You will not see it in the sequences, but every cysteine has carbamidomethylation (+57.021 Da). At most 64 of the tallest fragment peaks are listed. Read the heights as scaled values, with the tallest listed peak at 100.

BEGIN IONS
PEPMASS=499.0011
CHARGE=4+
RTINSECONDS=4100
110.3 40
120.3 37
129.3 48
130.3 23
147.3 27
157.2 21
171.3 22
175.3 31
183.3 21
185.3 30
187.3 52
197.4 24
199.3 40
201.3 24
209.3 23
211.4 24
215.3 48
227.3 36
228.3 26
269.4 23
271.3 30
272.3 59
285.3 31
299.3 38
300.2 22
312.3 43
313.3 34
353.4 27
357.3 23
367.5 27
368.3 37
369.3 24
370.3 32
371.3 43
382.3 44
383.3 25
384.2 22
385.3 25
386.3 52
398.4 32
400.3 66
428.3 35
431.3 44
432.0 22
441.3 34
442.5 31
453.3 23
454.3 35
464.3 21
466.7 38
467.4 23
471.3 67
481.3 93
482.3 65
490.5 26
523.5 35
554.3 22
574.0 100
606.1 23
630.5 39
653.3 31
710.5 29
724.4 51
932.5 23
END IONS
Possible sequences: {"LTDDECLTIAHAVLEHR": "99%"}
Modified residues: only the fixed ones | Theoretical neutral mass: 1991.9735 Da | Mass error: +0.9 ppm | Share of listed intensity explained: 27% | Protein's organism: Salmonella phage | Precursor neutral mass: 1991.975 Da
Fragment matches:
574.0  y(10)++
187.3  a(2)
724.4  y(6)
215.3  b(2)
312.3  y(2)
110.3  immonium H
630.5  y(11)++
466.7  y(8)++
523.5  y(9)++
441.3  y(3)
653.3  y(5)
175.3  y(1)
710.5  y(12)++
932.5  y(8)
554.3  y(4)

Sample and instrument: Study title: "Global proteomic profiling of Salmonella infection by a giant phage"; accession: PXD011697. Sample organism: Salmonella phage SPN3US. Conditions of this sample: material: cells; medium: M9CA medium with glucose. Digestion was done with trypsin. Measured on Orbitrap Fusion Lumos. MS2 resolution: low (0.5 m/z tolerance).